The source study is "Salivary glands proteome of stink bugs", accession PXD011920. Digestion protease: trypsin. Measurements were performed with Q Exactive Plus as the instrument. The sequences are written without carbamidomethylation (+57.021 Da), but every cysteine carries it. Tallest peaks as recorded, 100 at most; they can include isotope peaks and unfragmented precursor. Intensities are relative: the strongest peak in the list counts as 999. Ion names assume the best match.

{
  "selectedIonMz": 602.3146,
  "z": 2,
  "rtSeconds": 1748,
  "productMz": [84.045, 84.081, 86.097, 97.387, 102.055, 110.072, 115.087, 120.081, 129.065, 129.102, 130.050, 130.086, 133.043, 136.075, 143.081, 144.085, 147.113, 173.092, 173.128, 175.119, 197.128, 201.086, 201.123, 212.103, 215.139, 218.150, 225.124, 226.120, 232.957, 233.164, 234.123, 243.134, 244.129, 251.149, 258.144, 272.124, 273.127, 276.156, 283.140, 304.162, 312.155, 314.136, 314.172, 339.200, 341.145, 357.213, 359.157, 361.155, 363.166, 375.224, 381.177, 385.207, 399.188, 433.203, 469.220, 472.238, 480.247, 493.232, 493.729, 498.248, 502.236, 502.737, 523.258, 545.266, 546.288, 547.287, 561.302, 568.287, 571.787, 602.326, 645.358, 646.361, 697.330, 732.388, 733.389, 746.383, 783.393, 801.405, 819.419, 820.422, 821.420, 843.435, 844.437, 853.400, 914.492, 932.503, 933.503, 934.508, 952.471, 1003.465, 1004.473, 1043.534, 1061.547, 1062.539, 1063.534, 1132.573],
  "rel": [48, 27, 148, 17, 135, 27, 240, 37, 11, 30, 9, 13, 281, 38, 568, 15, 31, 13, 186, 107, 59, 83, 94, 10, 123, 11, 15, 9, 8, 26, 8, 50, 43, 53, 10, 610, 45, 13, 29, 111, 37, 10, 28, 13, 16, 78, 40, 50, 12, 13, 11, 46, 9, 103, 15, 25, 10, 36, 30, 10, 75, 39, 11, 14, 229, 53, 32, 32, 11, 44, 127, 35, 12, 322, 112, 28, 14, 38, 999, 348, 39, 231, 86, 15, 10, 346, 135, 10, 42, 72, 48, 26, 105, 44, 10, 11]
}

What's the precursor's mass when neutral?
1202.615 Da, where the mass equals 2 times (m/z − 1.00728).

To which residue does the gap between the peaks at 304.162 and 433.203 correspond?
The spacing comes out at 129.041. That corresponds to glutamate (E), residue mass 129.043.

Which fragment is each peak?
175.119 y1, 304.162 y2, 433.203 y3, 546.288 y4, 645.358 y5, 732.388 y6, 819.419 y7, 932.503 y8, 1061.547 y9, 1132.573 y10, 143.081 b2, 272.124 b3, 385.207 b4, 472.238 b5, 801.405 y7-H2O, 914.492 y8-H2O, 1043.534 y9-H2O, 115.087 a2, 244.129 a3, 357.213 a4, 173.092 int(AE-CO), 173.128 int(IS-CO), 201.086 int(AE), 201.123 int(IS), 215.139 int(EI-CO), 225.124 int(EI-H2O), 243.134 int(EI), 314.172 int(AEI), 84.045 E-H2O immonium, 86.097 L/I immonium, 102.055 E immonium, 144.085 b2 iso1, 273.127 b3 iso1, 547.287 y4 iso1, 646.361 y5 iso1, 733.389 y6 iso1, 820.422 y7 iso1, 821.420 y7 iso2, 933.503 y8 iso1, 934.508 y8 iso2

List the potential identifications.
AAEISSVLEER, near certain, 99%

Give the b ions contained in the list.
b2, b3, b4 and b5.

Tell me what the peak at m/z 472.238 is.
m/z 472.238 corresponds to b5, i.e. the first 5 residues (AAEIS), charge 1+.

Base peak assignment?
m/z 819.419 represents y7, namely the last 7 residues (SSVLEER), charge 1+.